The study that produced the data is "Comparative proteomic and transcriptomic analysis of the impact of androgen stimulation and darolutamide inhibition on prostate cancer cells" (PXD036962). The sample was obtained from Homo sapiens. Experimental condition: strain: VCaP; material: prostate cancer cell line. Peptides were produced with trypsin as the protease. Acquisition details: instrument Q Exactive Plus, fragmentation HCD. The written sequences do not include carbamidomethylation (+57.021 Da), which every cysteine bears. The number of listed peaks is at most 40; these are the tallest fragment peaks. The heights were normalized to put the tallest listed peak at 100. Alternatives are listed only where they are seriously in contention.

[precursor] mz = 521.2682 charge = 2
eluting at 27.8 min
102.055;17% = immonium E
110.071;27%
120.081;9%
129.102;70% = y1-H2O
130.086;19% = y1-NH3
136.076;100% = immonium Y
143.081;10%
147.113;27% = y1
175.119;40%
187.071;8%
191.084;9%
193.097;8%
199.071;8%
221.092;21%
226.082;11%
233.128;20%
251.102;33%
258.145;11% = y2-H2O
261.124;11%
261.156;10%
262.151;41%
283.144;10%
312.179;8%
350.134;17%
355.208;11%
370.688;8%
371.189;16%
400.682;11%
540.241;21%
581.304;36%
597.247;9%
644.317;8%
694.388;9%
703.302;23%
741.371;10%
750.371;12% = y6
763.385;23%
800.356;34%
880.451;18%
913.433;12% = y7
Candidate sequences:
- KYMETIEK | strong
Monoisotopic mass: 1040.5212 Da | Mass error: +0.6 ppm | Matched intensity: 33% | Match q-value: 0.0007 | Neutral mass: 1040.522 Da | Order taken from the database: M3-E7